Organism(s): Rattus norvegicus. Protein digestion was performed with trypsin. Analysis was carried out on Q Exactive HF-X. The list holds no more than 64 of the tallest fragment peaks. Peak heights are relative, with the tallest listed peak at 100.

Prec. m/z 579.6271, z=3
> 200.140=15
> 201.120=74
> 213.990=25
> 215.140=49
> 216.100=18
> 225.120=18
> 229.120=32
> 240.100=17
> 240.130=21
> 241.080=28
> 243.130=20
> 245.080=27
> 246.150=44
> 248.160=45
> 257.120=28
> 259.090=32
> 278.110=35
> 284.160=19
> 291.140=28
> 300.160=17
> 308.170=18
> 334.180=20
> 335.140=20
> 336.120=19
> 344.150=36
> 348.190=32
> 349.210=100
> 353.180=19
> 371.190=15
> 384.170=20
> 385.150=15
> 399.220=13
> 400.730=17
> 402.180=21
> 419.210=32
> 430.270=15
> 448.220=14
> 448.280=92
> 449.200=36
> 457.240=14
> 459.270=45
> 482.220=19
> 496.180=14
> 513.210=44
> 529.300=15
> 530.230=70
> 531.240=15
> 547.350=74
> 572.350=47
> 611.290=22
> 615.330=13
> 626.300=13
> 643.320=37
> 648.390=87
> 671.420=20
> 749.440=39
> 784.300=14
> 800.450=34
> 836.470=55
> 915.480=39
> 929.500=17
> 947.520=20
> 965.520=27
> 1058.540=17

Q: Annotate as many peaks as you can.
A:
248.160: y2
349.210: y3
353.180: QIE-H2O internal
371.190: QIE internal
384.170: b3-H2O
385.150: b3-NH3
402.180: b3
430.270: y4-H2O
448.280: y4
457.240: SQQI internal
513.210: b4-NH3
530.230: b4
547.350: y5
626.300: b5-NH3
643.320: b5
648.390: y6
749.440: y7
836.470: y8
947.520: y9-H2O
965.520: y9

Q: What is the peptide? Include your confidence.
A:
1. WSQQIEESTTVVTTK (99%)

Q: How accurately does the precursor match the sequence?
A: Computed m/z 579.6282, giving -1.9 ppm error.